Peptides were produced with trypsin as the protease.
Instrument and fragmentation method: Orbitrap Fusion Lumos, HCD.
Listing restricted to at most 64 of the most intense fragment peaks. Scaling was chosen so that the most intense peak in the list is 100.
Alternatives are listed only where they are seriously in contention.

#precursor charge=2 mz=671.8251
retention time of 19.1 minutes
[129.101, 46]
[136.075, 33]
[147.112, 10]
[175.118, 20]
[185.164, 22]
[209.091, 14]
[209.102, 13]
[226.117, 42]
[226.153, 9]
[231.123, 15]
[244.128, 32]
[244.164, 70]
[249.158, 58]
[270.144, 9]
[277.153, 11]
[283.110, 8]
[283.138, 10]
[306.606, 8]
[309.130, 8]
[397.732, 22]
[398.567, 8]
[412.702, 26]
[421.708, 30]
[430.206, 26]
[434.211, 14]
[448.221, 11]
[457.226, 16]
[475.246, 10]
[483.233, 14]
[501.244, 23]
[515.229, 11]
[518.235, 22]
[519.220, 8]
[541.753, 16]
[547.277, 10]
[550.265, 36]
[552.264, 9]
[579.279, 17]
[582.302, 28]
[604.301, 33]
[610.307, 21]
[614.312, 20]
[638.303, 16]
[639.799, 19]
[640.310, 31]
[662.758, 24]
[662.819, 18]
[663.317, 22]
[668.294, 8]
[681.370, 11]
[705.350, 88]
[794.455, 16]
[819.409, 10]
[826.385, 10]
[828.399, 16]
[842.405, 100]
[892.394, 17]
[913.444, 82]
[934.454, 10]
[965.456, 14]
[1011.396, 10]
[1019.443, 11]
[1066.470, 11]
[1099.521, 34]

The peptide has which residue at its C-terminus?
The residue is arginine (R).

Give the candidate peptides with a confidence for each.
DKWAHTSVQDR (99%)

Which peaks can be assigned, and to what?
[(175.118, "y1"), (604.301, "y5"), (705.350, "y6"), (842.405, "y7"), (421.708, "y7^2"), (913.444, "y8"), (457.226, "y8^2"), (1099.521, "y9"), (550.265, "y9^2"), (614.312, "y10^2"), (244.128, "b2"), (430.206, "b3"), (501.244, "b4"), (638.303, "b5"), (826.385, "b7"), (412.702, "y7-H2O^2"), (448.221, "y8-H2O^2"), (541.753, "y9-NH3^2"), (226.117, "b2-H2O"), (483.233, "b4-H2O"), (610.307, "a5"), (662.819, "precursor-H2O^2"), (663.317, "precursor-NH3^2"), (209.102, "int AH")]